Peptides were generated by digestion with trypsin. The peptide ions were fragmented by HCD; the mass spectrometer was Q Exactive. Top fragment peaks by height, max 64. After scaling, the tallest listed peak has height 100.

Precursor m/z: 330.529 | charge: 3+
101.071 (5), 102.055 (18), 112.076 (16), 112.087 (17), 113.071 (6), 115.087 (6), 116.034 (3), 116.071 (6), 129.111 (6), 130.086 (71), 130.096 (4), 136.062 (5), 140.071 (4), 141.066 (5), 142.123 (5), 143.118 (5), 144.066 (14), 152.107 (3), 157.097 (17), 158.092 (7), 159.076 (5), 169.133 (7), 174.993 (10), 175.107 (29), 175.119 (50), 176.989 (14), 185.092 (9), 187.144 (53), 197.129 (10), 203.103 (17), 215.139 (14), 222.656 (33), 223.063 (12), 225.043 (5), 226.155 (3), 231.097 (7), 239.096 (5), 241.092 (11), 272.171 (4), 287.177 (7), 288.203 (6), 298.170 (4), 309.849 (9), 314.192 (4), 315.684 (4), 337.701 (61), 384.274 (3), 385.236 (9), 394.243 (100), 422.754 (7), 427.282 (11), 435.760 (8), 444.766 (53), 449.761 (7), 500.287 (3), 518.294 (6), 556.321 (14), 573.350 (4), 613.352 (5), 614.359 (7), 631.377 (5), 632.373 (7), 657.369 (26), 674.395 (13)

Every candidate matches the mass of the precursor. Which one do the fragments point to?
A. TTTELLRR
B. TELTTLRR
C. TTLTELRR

Choose C, TTLTELRR. Matched b and y ions stand at 5 for A, 4 for B and 9 for C.

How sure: firm, 99%
Marked peaks:
102.055: immonium E
112.087: immonium R-NH3
158.092: y1-NH3
175.107: a2
175.119: y1
185.092: b2-H2O
187.144: TL-CO internal
197.129: TL-H2O internal
203.103: b2
215.139: TL internal
222.656: y3++
231.097: TE internal
287.177: y4++
314.192: y2-NH3
337.701: y5++
385.236: y6-H2O++
394.243: y6++
427.282: y3-NH3
435.760: y7-H2O++
444.766: y7++
556.321: y4-NH3
573.350: y4
657.369: y5-NH3
674.395: y5